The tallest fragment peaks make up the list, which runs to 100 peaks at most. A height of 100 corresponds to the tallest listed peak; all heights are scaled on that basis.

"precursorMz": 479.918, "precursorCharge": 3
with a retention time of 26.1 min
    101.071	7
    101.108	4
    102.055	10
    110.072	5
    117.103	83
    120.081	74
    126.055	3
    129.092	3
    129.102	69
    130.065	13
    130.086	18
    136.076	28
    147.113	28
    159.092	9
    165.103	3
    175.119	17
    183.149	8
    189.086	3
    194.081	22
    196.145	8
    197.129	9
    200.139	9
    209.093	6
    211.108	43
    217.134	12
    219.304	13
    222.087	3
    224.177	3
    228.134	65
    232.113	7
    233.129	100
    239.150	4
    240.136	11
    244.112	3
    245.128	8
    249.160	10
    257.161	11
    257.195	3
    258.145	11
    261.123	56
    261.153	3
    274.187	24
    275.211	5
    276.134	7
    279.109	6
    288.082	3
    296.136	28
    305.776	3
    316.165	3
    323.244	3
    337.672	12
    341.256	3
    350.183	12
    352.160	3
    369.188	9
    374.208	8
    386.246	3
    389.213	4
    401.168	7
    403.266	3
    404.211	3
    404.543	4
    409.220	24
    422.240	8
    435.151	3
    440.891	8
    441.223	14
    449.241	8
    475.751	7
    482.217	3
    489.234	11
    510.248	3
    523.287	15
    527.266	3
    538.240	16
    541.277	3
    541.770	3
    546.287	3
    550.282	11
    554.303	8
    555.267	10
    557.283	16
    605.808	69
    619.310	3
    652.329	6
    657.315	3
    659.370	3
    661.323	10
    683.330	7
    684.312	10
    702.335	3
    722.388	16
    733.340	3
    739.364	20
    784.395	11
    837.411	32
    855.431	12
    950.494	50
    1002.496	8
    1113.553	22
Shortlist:
- VQPYLDD[Carbamidomethyl]FQKK, leaning
Measured neutral mass: 1436.732 Da
Assignments: 101.07 is imm. Q; 101.11 is imm. K; 120.08 is imm. F; 129.10 is y1-H2O; 130.09 is y1-NH3; 136.08 is imm. Y; 147.11 is y1; 200.14 is a2; 211.11 is b2-NH3; 228.13 is b2; 275.21 is y2; 374.21 is int. PYL; 401.17 is int. LDD[Carbamidomethyl]; 403.27 is y3; 404.21 is y9+++; 404.54 is y9+++ M+1; 435.15 is int. DD[Carbamidomethyl]F; 475.75 is y7++; 489.23 is int. PYLD; 557.28 is y8++; 605.81 is y9++; 661.32 is y10-NH3++; 722.39 is y5; 837.41 is y6; 950.49 is y7; 1113.55 is y8

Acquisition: The sample originates from Homo sapiens. Sample conditions: material: HDL from plasma; clinical group: healthy control (potential kidney donor). Digestion of the proteins employed trypsin. The instrument used was Q Exactive.